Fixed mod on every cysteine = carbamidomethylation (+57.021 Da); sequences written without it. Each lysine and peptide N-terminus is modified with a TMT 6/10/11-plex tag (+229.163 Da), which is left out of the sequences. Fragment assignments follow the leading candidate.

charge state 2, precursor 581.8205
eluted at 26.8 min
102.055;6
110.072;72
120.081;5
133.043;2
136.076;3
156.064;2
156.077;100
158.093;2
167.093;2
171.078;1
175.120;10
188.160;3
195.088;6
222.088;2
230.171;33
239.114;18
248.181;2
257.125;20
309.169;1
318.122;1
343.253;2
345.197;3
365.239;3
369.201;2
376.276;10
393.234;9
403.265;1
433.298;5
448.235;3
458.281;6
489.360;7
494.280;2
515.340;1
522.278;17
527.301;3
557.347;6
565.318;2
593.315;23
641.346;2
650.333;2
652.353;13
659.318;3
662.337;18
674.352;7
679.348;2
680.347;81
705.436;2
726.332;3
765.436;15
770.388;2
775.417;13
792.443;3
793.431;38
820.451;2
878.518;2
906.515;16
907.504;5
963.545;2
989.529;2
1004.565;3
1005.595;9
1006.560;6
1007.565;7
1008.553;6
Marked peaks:
156.077  y1 +H
257.125  y2 +T
393.234  b1 +Y
522.278  b2 +E
593.315  b3 +A
680.347  b4 +S
793.431  b5 +I
906.515  b6 +L
1007.565  b7 +T
239.114  y2-H2O
662.337  b4-H2O
775.417  b5-H2O
365.239  a1
494.280  a2
565.318  a3
652.353  a4
765.436  a5
878.518  a6
102.055  E immonium
110.072  H immonium
136.076  Y immonium
230.171  cleaved tag
Peptide call: YEASILTH
Estimated confidence: near certain
Alternative assignments: -
Modified residues: only the fixed ones
Elemental formula: C50[13C]4H84N11[15N]O16
Intensity explained: 77%
Cleavages seen: 7 of 7
Organism: Homo sapiens
Observed mass: 1161.626 Da
Cleavage: one end was not made by the enzyme

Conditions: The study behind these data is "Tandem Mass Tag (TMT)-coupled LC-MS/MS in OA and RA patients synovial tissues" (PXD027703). This one is from Homo sapiens. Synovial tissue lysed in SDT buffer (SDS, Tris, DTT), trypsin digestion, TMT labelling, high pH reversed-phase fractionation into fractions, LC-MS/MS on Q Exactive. Conditions of this sample: run type: fraction series; material: synovial tissue; mixed groups: rheumatoid arthritis pools and osteoarthritis pools; extract: high pH reversed-phase peptide fraction. Proteolysis was carried out with trypsin. Acquisition details: instrument Q Exactive, fragmentation HCD.